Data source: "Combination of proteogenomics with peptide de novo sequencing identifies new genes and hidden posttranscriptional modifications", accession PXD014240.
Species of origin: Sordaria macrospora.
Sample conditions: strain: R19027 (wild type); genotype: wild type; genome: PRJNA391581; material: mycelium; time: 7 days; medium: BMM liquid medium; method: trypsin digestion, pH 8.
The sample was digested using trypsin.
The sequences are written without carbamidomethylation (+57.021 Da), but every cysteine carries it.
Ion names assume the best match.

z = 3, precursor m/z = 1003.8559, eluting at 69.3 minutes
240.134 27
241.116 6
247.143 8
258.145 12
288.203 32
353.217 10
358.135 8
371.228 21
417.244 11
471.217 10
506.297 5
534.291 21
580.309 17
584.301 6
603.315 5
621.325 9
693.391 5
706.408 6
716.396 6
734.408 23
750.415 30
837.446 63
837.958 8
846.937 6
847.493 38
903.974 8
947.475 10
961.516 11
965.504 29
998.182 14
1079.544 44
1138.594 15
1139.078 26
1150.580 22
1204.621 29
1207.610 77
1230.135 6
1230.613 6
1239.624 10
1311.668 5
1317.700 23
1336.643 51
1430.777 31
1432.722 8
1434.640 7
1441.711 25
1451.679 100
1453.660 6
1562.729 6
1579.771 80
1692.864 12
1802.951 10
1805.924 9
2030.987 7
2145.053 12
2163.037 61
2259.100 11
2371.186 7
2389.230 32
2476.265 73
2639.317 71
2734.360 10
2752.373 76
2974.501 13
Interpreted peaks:
  240.134 b2-H2O
  241.116 b2-NH3
  258.145 b2
  288.203 y2
  353.217 b3-H2O
  358.135 int NQD
  371.228 b3
  417.244 y3
  471.217 int INQD
  506.297 a4
  534.291 b4
  580.309 y4
  603.315 b5-H2O
  621.325 b5
  693.391 y5
  706.408 a6
  716.396 b6-H2O
  734.408 b6
  750.415 y6
  837.446 y7
  846.937 y15++
  847.493 b7
  965.504 y8
  998.182 precursor-NH3+++
  1079.544 y9
  1138.594 y20++
  1150.580 y10
  1204.621 b10
  1207.610 y11
  1230.135 y22-NH3++
  1311.668 y23-NH3++
  1317.700 b11
  1336.643 y12
  1430.777 b12
  1432.722 y25-NH3++
  1434.640 y13-NH3
  1451.679 y13
  1562.729 y14-NH3
  1579.771 y14
  1692.864 y15
  1802.951 b15
  1805.924 y16
  2030.987 y18-H2O
  2145.053 y19-H2O
  2163.037 y19
  2259.100 y20-NH3
  2389.230 y21
  2476.265 y22
  2639.317 y23
  2752.373 y24
Interpretation: KELYSLINQDLLKDEGANQSGLYELR 99%
Modifications: none
Elemental formula: C132H213N35O45
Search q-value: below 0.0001
Protein's organism: Sordaria macrospora
Order not fixed by the main ion series: K1-E2, N8-D10, L25-R26